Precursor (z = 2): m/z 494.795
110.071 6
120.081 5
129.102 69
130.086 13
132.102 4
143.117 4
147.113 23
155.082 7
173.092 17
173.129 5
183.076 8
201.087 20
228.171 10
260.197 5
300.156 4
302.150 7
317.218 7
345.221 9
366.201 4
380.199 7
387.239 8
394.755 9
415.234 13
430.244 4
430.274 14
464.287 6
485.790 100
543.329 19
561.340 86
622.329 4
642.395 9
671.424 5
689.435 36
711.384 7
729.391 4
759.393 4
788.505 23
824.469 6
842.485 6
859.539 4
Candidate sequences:
- EAVKPFGLK, 0.99
Mods: none; Molecular formula: C47H77N11O12; Explained intensity: 86%; Cleavages seen: 8 of 8; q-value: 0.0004; Source protein: Fatty acid synthase (FASN, P49327); Species: Homo sapiens
Annotated peaks:
120.081: imm. F
129.102: y1-H2O
130.086: y1-NH3
147.113: y1
173.092: a2
183.076: b2-H2O
201.087: b2
228.171: int. VK
260.197: y2
300.156: b3
302.150: int. PFG
317.218: y3
345.221: y6^2
394.755: y7^2
415.234: int. PFGL
430.244: int. KPFG
430.274: y8^2
464.287: y4
485.790: parent-H2O^2
561.340: y5
689.435: y6
711.384: b7-H2O
729.391: b7
788.505: y7
824.469: b8-H2O
842.485: b8
859.539: y8

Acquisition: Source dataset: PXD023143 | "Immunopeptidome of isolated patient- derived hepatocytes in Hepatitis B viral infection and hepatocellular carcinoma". Sample: Homo sapiens. The workflow contained no protease digestion step. Instrument: Orbitrap Fusion Lumos; fragmentation: HCD.